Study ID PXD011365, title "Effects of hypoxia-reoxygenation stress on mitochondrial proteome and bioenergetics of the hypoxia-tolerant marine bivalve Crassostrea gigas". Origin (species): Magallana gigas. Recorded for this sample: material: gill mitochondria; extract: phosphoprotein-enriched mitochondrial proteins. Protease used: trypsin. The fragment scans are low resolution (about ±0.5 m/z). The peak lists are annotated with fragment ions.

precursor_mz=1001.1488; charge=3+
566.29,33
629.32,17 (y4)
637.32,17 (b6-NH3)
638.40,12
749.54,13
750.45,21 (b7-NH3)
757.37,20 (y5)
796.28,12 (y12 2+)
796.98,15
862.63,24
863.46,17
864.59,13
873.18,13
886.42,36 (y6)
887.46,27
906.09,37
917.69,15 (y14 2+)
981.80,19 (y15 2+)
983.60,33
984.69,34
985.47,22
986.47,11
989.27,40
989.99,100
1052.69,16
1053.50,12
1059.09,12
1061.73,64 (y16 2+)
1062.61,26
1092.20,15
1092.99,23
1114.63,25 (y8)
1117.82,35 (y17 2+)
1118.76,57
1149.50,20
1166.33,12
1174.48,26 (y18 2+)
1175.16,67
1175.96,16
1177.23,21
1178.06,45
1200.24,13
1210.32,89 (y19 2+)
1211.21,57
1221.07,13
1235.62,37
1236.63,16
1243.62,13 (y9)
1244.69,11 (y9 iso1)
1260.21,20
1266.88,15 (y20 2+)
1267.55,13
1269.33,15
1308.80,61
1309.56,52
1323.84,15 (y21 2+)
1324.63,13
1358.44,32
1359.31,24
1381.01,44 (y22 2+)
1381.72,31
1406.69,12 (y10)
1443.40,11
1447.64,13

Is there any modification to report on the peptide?
Reportable modification: yes; carbamidomethylation on C9.

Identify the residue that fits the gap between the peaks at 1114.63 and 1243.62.
A difference of 128.99 is observed; it matches glutamate (E), residue mass 129.04.

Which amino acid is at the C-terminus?
Arginine (R)

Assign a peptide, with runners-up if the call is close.
QLNNLALLC(+57.02)QNQGKYEEVEQYYQR (almost certain)